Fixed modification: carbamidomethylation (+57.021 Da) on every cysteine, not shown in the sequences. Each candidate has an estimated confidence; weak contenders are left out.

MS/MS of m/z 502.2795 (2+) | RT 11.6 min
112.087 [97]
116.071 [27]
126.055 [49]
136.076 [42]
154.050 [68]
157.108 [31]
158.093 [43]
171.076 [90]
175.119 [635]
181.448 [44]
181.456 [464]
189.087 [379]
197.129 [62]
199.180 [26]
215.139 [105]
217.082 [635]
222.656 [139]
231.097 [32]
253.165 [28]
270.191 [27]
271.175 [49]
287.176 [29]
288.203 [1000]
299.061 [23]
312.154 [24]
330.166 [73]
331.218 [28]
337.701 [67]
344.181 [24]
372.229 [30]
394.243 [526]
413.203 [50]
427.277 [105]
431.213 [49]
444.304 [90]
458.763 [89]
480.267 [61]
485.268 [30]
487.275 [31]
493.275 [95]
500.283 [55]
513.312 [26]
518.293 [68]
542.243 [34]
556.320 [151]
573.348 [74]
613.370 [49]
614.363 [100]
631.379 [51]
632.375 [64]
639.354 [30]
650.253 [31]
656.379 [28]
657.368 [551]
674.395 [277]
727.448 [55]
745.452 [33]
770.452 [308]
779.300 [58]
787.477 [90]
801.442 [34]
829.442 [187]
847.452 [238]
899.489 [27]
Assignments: nothing assigned
Leading candidate: no confident match
Neutral mass: 1002.544 Da

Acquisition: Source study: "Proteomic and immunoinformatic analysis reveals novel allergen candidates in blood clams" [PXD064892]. Lyophilized clam soft tissue; 2D gel spots excised, Coomassie stained, in-gel trypsin digested, C18 StageTip desalted; nanoLC (EASY-nLC 1000, C18) coupled to Q Exactive HF MS/MS. In-solution S-Trap digests run on Orbitrap Exploris 240. Digested with trypsin. The experiment used Orbitrap Exploris 240 as its mass spectrometer.